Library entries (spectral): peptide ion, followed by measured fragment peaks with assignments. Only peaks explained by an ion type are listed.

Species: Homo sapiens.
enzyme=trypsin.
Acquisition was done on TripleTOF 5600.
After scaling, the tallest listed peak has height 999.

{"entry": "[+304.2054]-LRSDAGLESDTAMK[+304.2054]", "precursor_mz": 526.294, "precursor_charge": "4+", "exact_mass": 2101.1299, "masses": [1431.722, 1348.701, 1233.668, 1216.648, 1146.640, 904.521, 776.451, 760.883, 759.428, 754.439, 752.373, 751.894, 653.397, 582.358, 509.301, 451.318, 305.212, 291.686, 104.055], "heights": [116, 38, 141, 26, 230, 230, 103, 52, 64, 64, 51, 29, 90, 626, 230, 999, 232, 64, 142], "ion": ["b11-H2O", "b10", "b9", "b9-NH3", "b8", "b6", "b4", "b12 2+", "b4-NH3", "y4", "b12-NH3 2+", "b12-H2O 2+", "y3", "y2", "b7 2+", "y1", "tag ion", "y2 2+", "M immonium"]}
Reliability: fairly confident, 90%

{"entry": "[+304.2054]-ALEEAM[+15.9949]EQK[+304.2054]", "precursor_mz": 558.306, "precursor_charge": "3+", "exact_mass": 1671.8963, "masses": [1094.516, 965.476, 855.459, 818.448, 800.442, 747.420, 719.425, 708.424, 690.418, 618.378, 590.379, 579.372, 562.349, 489.333, 461.341, 451.318, 376.248, 305.212, 243.132, 102.055], "heights": [29, 44, 48, 327, 58, 779, 146, 174, 101, 611, 78, 122, 379, 775, 87, 833, 999, 302, 68, 116], "ion": ["b7", "b6", "y4", "b5", "b5-H2O", "b4", "a4", "y3", "y3-H2O", "b3", "a3", "y2", "y2-NH3", "b2", "a2", "y1", "b1", "tag ion", "internal LE", "E immonium"]}
Reliability: confident, 99%